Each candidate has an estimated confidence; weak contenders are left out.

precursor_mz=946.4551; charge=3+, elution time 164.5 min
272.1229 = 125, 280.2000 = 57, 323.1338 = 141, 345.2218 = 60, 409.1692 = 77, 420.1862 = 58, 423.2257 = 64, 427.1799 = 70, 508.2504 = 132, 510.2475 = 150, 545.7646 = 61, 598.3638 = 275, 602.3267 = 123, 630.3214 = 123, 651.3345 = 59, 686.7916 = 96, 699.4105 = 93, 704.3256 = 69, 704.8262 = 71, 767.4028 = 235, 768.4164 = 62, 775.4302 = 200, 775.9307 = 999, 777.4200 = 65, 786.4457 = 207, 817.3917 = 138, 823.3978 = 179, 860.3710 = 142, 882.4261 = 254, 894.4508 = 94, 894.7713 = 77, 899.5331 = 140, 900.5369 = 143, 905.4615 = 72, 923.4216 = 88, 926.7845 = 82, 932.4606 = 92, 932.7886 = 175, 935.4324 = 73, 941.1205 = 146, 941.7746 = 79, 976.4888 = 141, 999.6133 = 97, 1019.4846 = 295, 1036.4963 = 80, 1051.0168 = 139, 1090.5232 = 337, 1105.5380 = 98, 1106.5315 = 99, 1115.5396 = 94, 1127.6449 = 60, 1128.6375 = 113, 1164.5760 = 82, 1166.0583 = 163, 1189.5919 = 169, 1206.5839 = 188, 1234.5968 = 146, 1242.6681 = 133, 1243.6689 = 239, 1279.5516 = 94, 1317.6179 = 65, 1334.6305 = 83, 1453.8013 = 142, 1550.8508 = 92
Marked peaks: y10+ 1090.52 | y9+ 1019.48 | y8+ 882.43 | y7+ 767.40 | y22+++ 823.40 | y11+ 1189.59 | y21++ 1166.06 | y9++ 510.25 | y22++ 1234.60 | y19++ 1051.02 | y20-H2O++ 1106.53 | y20++ 1115.54 | y10++ 545.76
ID: (ac)-DLVHTEGQLQNEEIVAHDGSATYLR
Reliability: 0.90
Modifications: acetylation on the N-terminus
Formula: C121H189N35O44
Neutral mass: 2836.343 Da

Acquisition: In terms of species, the sample is from Homo sapiens. The technique used to fragment the peptides was HCD.